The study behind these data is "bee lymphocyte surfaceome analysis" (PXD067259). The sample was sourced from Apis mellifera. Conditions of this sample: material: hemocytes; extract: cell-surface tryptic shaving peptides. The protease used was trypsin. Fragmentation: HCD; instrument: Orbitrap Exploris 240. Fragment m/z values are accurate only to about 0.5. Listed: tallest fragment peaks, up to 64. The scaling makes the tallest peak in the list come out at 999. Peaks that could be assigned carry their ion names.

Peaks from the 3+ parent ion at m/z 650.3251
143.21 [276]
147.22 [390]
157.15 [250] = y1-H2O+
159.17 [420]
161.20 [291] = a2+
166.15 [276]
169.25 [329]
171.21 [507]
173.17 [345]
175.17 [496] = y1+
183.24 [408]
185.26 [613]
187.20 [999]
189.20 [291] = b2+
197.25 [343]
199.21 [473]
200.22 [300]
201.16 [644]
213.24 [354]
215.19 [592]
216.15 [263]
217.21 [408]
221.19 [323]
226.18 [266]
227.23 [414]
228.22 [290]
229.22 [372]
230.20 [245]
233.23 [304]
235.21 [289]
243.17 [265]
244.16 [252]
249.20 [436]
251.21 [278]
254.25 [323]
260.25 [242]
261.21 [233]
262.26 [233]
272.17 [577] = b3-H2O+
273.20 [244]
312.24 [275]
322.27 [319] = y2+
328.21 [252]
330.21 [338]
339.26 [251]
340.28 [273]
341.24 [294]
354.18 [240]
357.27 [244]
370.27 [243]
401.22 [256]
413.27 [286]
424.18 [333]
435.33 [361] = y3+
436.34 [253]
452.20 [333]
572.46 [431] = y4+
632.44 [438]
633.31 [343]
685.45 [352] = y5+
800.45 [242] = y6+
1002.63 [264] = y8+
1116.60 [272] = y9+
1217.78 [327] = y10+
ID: TSTITDLTNSDDLHIFR
Posterior probability: 0.99
Next best: nothing close
Modified residues: none
Calculated monoisotopic mass: 1947.9538 Da
Precursor error: -0.2 ppm
Intensity explained: 20%
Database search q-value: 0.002
Source protein: 116 kDa U5 small nuclear ribonucleoprotein component (410414, A0A7M7R7N9)
Location: 570-586
Organism: Apis mellifera
Measured neutral mass: 1947.953 Da
Stretches of unproven order: T1-S2, T3-L7, S10-D11